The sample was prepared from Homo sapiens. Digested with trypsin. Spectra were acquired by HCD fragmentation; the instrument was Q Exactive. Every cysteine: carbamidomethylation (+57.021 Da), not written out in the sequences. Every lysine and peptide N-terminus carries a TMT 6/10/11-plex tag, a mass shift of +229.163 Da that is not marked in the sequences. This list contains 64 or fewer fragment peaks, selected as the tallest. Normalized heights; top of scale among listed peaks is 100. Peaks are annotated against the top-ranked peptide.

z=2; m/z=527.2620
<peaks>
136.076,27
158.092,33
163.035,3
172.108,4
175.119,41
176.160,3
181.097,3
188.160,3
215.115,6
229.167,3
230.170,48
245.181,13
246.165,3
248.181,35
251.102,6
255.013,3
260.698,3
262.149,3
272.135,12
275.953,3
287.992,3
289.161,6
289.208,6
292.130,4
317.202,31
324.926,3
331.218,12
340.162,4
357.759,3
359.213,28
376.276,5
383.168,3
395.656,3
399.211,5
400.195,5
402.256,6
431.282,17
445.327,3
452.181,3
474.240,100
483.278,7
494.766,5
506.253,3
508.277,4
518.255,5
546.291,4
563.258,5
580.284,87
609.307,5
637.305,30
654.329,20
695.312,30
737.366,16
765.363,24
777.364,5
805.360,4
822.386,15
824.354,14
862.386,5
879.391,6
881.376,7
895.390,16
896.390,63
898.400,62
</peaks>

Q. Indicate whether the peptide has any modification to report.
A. The answer is no.

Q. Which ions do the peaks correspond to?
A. y1 +R 175.119 | y3 +GG 289.161 | y5 +YQ 580.284 | y6 +D 695.312 | b1 +E 359.213 | b2 +D 474.240 | b3 +Y 637.305 | b4 +Q 765.363 | b5 +G 822.386 | y1-NH3 158.092 | y2-NH3 215.115 | y3-NH3 272.135 | y4-H2O 399.211 | y4-NH3 400.195 | y5-NH3 563.258 | b5-NH3 805.360 | b6-NH3 862.386 | a1 331.218 | a3 609.307 | a4 737.366 | precursor-H2O²⁺ 518.255 | internal YQ 292.130 | Y immonium 136.076 | intact tag 230.170

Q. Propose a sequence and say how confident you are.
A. EDYQGGR
Chance of being right: 0.99

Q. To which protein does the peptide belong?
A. Protein disulfide-isomerase A6 (PDIA6, Q15084), residues 112 to 118.

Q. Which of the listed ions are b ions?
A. b1, b2, b3, b4 and b5.

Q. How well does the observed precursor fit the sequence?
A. The mass error is +0.4 ppm, as the calculated m/z is 527.2618.